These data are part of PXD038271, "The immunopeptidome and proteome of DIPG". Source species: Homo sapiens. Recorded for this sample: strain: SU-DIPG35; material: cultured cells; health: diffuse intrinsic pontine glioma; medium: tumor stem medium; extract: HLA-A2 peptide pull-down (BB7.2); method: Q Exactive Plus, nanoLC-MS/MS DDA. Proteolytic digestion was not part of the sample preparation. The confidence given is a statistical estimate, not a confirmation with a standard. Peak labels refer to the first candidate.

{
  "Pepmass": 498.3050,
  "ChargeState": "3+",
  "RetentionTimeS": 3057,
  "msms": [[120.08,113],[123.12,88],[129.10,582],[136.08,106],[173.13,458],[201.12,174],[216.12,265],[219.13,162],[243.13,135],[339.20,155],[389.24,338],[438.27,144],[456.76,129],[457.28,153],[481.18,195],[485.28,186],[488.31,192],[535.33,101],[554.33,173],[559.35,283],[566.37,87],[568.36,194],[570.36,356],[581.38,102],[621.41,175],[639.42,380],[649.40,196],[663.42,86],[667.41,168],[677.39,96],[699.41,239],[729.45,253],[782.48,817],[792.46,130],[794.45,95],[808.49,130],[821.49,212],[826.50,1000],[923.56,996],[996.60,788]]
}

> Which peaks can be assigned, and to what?
173.13 internal-SL-CO, 201.12 internal-SL, 243.13 y2-H2O+, 339.20 internal-PGLA, 389.24 y3+, 438.27 internal-PGLAV, 457.28 b4+, 488.31 y4+, 535.33 internal-PPGLAV, 559.35 y5+, 566.37 internal-PGLAVK, 570.36 b5+, 639.42 a6+, 649.40 b6-H2O+, 667.41 b6+, 729.45 y7+, 808.49 y8-H2O+, 821.49 b8+, 826.50 y8+, 923.56 y9+

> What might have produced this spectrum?
LKQSLPPGLAVKEL [98%]

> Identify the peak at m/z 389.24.
The peak at m/z 389.24 belongs to y3+, i.e. the last 3 residues (KEL), charge 1+.

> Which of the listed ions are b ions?
b4, b5, b6 and b8.

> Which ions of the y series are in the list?
y3, y4, y5, y7, y8 and y9.

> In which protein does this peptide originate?
Large ribosomal subunit protein eL38 (RPL38, P63173), residues 56 to 69.